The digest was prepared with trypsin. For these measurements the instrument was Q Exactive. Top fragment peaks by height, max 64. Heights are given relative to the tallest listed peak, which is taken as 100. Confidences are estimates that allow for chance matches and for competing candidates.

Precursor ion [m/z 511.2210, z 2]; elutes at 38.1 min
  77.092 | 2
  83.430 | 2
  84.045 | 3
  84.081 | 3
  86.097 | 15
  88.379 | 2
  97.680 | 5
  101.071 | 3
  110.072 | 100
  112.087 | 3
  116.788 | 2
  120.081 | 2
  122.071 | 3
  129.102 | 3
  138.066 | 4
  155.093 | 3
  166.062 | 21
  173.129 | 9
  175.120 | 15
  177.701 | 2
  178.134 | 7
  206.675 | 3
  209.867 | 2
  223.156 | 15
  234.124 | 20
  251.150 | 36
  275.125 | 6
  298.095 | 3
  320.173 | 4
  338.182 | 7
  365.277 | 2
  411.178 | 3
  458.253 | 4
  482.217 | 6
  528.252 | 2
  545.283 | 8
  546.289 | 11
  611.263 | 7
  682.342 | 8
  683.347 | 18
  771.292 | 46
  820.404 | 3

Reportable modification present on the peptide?
Yes. Reportable: carbamidomethylation on C3 and carbamidomethylation on C6.

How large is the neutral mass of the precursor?
The value is 1020.427 Da, the product of (m/z − 1.00728) and 2.

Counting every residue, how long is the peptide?
It has 7 residues.

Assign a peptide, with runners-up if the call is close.
1) LHC[Carbamidomethyl]EFC[Carbamidomethyl]R 95%

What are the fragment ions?
110.07: Imm-H
771.29: y5
251.15: b2
175.12: y1
86.10: Imm-L/I
223.16: a2
611.26: y4
482.22: y3
84.05: Imm-E-H2O
298.10: HC[Carbamidomethyl] internal
411.18: b3
112.09: Imm-R-NH3
120.08: Imm-F
Looks chimeric with: SLHHSPWR [z=2] - b3 338.18, y3 458.25, y4 545.28, y5 682.34